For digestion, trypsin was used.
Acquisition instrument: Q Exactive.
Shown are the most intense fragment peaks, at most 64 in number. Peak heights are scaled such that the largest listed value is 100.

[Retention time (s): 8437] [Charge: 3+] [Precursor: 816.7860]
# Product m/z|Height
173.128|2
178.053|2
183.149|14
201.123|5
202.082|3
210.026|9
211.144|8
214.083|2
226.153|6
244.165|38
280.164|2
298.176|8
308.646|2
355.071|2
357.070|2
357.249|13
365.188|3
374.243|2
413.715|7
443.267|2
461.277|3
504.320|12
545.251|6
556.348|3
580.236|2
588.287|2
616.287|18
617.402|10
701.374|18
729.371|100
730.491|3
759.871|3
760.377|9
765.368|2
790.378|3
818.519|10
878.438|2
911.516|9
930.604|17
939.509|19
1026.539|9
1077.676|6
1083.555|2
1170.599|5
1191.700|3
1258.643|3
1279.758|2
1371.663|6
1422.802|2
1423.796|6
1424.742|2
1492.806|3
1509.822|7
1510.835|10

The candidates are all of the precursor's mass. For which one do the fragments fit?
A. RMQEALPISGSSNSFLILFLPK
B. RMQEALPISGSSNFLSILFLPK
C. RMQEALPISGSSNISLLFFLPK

B, namely RMQEALPISGSSNFLSILFLPK. In terms of matched b and y ions, the counts are 20 for A, 22 for B and 18 for C.

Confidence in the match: 99%
Peak assignments:
* 173.128 = int(IS-CO)
* 183.149 = int(LP-CO)
* 201.123 = int(IS)
* 202.082 = int(SN)
* 211.144 = int(LP)
* 226.153 = y(2)-H2O
* 244.165 = y(2)
* 280.164 = int(PIS-H2O)
* 298.176 = int(PIS)
* 308.646 = b(5)++
* 357.249 = y(3)
* 365.188 = b(6)++
* 374.243 = int(ILF)
* 413.715 = b(7)++
* 461.277 = int(FLSI)
* 504.320 = y(4)
* 545.251 = b(4)
* 616.287 = b(5)
* 617.402 = y(5)
* 701.374 = a(6)
* 729.371 = b(6)
* 730.491 = y(6)
* 759.871 = b(14)++
* 911.516 = a(8)
* 930.604 = y(8)
* 939.509 = b(8)
* 1026.539 = b(9)
* 1077.676 = y(9)
* 1083.555 = b(10)
* 1170.599 = b(11)
* 1191.700 = y(10)
* 1371.663 = b(13)
* 1422.802 = y(13)
* 1492.806 = y(14)-NH3
* 1509.822 = y(14)
* 1510.835 = y(14) isotope